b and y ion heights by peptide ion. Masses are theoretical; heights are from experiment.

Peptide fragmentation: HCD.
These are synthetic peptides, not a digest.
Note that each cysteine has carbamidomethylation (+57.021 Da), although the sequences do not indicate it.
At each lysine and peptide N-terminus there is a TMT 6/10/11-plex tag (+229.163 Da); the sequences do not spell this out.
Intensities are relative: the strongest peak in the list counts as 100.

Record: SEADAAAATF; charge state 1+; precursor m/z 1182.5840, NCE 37
(267.134;1) "y2"
(317.202;12) "b1"
(446.245;26) "b2"
(517.282;11) "b3"
(632.309;100) "b4"
(703.346;43) "b5"
(774.383;36) "b6"
(845.420;18) "b7"
(916.457;5) "b8"

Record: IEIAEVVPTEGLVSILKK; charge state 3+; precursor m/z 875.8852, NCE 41
(343.254;20) "b1"
(367.270;2) "y2 2+"
(376.276;20) "y1"
(423.812;5) "y3 2+"
(472.297;46) "b2"
(480.355;3) "y4 2+"
(523.871;10) "y5 2+"
(573.405;8) "y6 2+"
(585.381;28) "b3"
(629.947;4) "y7 2+"
(656.418;29) "b4"
(658.458;6) "y8 2+"
(722.979;3) "y9 2+"
(733.534;17) "y2"
(773.503;1) "y10 2+"
(785.461;100) "b5"
(822.029;16) "y11 2+"
(846.618;21) "y3"
(871.563;2) "y12 2+"
(884.529;63) "b6"
(959.702;5) "y4"
(983.597;41) "b7"
(985.619;2) "y14 2+"
(1046.734;21) "y5"
(1145.802;9) "y6"
(1258.886;1) "y7"
(1315.908;5) "y8"
(1444.950;2) "y9"
(1643.051;5) "y11"

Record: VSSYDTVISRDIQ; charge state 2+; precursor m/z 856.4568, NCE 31
(147.076;2) "y1"
(329.239;59) "b1"
(416.271;18) "b2"
(503.303;13) "b3"
(531.289;5) "y4"
(618.321;11) "y5"
(666.366;9) "b4"
(669.367;24) "b10 2+"
(726.880;100) "b11 2+"
(731.405;8) "y6"
(781.393;98) "b5"
(783.422;26) "b12 2+"
(830.473;5) "y7"
(882.441;22) "b6"
(931.521;90) "y8"
(981.509;31) "b7"
(1046.548;11) "y9"
(1094.593;21) "b8"
(1181.625;4) "b9"
(1209.611;7) "y10"
(1296.643;13) "y11"
(1383.675;48) "y12"

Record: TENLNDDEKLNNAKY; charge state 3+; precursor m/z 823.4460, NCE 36
(331.218;69) "b1"
(460.260;83) "b2"
(476.277;2) "y6 2+"
(539.339;58) "y2"
(574.303;72) "b3"
(610.376;43) "y3"
(654.906;43) "y7 2+"
(687.387;34) "b4"
(719.427;100) "y8 2+"
(724.419;35) "y4"
(759.396;43) "b9 2+"
(776.940;56) "y9 2+"
(801.430;22) "b5"
(815.938;18) "b10 2+"
(834.454;10) "y10 2+"
(838.462;49) "y5"
(872.960;22) "b11 2+"
(891.475;17) "y11 2+"
(916.457;61) "b6"
(929.981;28) "b12 2+"
(948.017;10) "y12 2+"
(951.546;34) "y6"
(965.500;15) "b13 2+"
(1005.039;12) "y13 2+"
(1031.484;65) "b7"
(1069.560;10) "y14 2+"
(1160.527;16) "b8"